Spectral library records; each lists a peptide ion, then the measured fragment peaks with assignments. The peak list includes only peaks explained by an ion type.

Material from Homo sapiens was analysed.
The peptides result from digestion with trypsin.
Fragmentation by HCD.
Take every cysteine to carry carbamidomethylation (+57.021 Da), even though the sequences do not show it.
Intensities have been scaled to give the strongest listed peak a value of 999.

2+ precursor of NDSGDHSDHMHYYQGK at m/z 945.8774
1559.562, 191 b13
1396.508, 248 b12
1265.534, 165 y10
1233.432, 201 b11
1178.517, 147 y9
1096.373, 215 b10
1063.473, 287 y8
965.328, 206 b9
937.364, 999 parent-NH3²⁺
936.867, 602 parent-H2O²⁺
926.410, 139 y7
844.310, 366 b14²⁺
831.341, 646 y14²⁺
828.278, 354 b8
822.328, 145 y14-H2O²⁺
795.378, 355 y6
780.281, 213 b13²⁺
713.245, 110 b7
701.802, 325 y11²⁺
698.753, 166 b12²⁺
658.320, 512 y5
626.217, 186 b6
617.224, 147 b11²⁺
495.256, 643 y4
332.193, 363 y3
315.165, 268 y3-NH3
314.184, 199 y3-H2O
230.076, 123 b2
204.134, 281 y2
Match probability: 0.99